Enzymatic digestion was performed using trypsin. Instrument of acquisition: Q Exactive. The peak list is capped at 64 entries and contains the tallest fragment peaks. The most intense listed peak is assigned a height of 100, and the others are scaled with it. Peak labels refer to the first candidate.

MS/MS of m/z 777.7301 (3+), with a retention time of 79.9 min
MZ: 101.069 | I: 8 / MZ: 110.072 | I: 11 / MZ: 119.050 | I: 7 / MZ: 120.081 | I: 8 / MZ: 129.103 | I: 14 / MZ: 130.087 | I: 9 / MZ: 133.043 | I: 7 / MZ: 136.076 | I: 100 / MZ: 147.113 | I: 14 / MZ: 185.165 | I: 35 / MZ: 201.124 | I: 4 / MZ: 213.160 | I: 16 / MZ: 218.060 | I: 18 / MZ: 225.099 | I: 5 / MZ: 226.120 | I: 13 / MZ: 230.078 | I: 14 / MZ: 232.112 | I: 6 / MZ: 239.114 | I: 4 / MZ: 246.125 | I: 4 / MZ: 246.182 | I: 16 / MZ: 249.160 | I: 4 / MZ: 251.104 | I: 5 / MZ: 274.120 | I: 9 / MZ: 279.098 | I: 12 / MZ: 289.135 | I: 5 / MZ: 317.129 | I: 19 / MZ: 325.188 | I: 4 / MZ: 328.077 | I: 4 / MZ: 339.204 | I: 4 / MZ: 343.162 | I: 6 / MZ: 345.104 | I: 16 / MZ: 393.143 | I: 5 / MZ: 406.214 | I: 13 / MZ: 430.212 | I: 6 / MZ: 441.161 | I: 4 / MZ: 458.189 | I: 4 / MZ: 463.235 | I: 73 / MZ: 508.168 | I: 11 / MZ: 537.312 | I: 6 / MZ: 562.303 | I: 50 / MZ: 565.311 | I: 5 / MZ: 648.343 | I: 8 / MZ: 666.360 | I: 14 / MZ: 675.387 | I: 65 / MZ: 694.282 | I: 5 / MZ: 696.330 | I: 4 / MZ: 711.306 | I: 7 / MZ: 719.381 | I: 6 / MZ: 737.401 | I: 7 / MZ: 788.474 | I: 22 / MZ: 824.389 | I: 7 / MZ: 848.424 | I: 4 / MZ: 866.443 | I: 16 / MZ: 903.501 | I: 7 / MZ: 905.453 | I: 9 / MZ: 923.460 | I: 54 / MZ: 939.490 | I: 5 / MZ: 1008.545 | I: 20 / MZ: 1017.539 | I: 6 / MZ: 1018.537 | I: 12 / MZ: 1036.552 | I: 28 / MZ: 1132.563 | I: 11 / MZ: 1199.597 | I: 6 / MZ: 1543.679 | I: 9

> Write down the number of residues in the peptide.
21 amino acid residues.

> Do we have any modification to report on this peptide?
Yes, it is modified: carbamidomethylation on C19.

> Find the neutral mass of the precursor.
Neutral mass = 3 × (m/z − 1.00728) = 2330.168 Da.

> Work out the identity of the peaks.
136.08 (imm. Y); 463.24 (y4); 675.39 (y6); 923.46 (b9); 562.30 (y5); 185.17 (a2); 1036.55 (b10); 788.47 (y7); 1008.55 (a10); 317.13 (int. VGC(+57.02)); 218.06 (int. GC(+57.02)); 345.10 (int. DND); 246.18 (y2); 213.16 (b2); 866.44 (b8); 129.10 (y1-H2O); 666.36 (b6); 147.11 (y1); 230.08 (int. DN); 406.21 (y3); 279.10 (int. YD); 1018.54 (b10-H2O); 110.07 (imm. H); 508.17 (int. YDND); 1132.56 (y10); 905.45 (b9-H2O); 130.09 (y1-NH3); 648.34 (b6-H2O); 737.40 (b7); 133.04 (imm. C(cam)); 903.50 (y8); 1199.60 (b11); 430.21 (int. LVGC(+57.02)); 343.16 (int. NDI); 719.38 (b7-H2O); 1017.54 (y9); 537.31 (a5); 565.31 (b5); 393.14 (int. YDN); 225.10 (int. SH); 251.10 (int. YD-CO); 458.19 (int. DNDI); 848.42 (b8-H2O); 239.11 (int. HT)

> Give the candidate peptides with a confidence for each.
LVQSHTAEGLYDNDILVGC(+57.02)VK (0.99)